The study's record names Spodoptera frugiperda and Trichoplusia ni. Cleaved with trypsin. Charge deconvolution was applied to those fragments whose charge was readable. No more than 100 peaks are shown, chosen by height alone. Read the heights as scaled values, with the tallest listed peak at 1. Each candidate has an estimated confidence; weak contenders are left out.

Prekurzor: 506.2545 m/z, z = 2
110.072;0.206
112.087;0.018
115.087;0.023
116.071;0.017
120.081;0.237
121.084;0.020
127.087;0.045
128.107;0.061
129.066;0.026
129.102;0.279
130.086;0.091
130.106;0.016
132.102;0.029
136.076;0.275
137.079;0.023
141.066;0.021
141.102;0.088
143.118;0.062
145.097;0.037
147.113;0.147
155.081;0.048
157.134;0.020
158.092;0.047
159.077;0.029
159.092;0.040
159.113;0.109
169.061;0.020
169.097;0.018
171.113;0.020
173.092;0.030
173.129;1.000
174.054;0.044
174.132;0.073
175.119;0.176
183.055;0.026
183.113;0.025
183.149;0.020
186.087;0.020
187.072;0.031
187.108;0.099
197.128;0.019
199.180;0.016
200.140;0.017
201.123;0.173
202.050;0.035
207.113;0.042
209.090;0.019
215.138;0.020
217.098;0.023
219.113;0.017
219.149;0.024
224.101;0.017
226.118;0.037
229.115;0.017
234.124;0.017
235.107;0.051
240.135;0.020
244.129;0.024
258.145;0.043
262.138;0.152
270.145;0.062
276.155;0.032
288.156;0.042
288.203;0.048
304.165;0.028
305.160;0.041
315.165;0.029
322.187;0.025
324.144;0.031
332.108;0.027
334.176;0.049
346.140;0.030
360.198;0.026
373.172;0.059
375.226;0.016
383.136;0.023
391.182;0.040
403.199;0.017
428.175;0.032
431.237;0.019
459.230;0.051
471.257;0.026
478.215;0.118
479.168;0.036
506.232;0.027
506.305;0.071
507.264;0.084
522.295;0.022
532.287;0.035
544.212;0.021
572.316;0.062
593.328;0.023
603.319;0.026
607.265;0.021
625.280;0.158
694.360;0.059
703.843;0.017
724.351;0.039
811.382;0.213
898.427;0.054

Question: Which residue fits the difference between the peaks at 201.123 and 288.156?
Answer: The gap comes to 87.033. The residue that fits is serine (S), residue mass 87.032.

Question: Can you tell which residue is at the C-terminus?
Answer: Residue: lysine (K).

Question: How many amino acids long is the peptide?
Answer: Residues: 9.

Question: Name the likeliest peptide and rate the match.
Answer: SISVFSEDK
Match confidence: almost certain, 99%

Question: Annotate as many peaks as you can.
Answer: 120.08 (imm F), 121.08 (imm F isotope), 129.10 (y1-H2O+), 130.09 (y1-NH3+), 130.11 (y1-H2O+ isotope), 147.11 (y1+), 159.11 (SV-CO internal), 169.10 (SV-H2O internal), 173.13 (a2+), 174.13 (a2+ isotope), 183.11 (b2-H2O+), 187.11 (SV internal), 201.12 (b2+), 207.11 (FS-CO internal), 217.10 (FS-H2O internal), 235.11 (FS internal), 244.13 (y2-H2O+), 262.14 (y2+), 270.15 (b3-H2O+), 288.16 (b3+), 332.11 (SED internal), 334.18 (SVF internal), 373.17 (y3-H2O+), 391.18 (y3+), 478.22 (y4+), 603.32 (b6-H2O+), 625.28 (y5+), 724.35 (y6+), 811.38 (y7+)

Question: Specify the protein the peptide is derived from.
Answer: NFX1-type zinc finger-containing protein 1 isoform X1 (LOC118268862, A0A9R0EJV6, Spodoptera frugiperda), residues 1945 to 1953; it is shared, with other genes numbering 1.

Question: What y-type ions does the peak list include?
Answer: y1, y2, y3, y4, y5, y6 and y7.

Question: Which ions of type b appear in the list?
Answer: b2 and b3.

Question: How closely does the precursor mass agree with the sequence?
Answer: theoretical_mz=506.2533; error=+2.4 ppm.